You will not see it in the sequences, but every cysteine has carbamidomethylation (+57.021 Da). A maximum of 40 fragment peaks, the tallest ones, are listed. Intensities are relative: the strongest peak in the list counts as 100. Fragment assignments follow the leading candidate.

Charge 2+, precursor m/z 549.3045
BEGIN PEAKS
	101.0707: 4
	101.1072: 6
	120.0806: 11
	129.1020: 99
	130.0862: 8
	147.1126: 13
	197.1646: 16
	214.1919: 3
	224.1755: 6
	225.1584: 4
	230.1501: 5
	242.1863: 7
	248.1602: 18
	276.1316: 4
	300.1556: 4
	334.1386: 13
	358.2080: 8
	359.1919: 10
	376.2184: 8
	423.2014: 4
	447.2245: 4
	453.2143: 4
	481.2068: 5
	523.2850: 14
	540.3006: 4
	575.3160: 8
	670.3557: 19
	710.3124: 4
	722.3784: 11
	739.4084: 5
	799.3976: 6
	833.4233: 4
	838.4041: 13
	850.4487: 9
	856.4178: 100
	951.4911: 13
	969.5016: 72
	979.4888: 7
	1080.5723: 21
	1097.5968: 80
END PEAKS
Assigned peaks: 147.11 = y1, 248.16 = y2, 376.22 = y3, 523.29 = y4, 670.36 = y5, 799.40 = y6, 856.42 = y7, 969.50 = y8, 242.19 = b2, 575.32 = b5, 850.45 = b7, 951.49 = b8, 129.10 = y1-H2O, 130.09 = y1-NH3, 230.15 = y2-H2O, 358.21 = y3-H2O, 359.19 = y3-NH3, 838.40 = y7-H2O, 224.18 = b2-H2O, 225.16 = b2-NH3, 833.42 = b7-NH3, 101.11 = a1, 214.19 = a2, 540.30 = p-H2O^2, 1097.60 = p, 276.13 = internal FQ, 300.16 = internal LGE, 334.14 = internal GEF, 423.20 = internal FFQ, 447.22 = internal LGEF, 481.21 = internal GEFF, 101.07 = imm Q, 120.08 = imm F
Candidates, best first:
1. KLGEFFQTK (prob. 99%)
Modified residues: none | Elemental formula: C52H80N12O14 | Calculated monoisotopic mass: 1096.5917 Da | Explained intensity: 90% | Bond coverage: 8 of 8 | Residues the ladder does not order: none

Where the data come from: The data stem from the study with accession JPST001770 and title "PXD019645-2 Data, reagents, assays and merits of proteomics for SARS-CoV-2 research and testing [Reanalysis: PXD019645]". Protease used: trypsin. Tandem mass spectra were obtained on Orbitrap Fusion Lumos.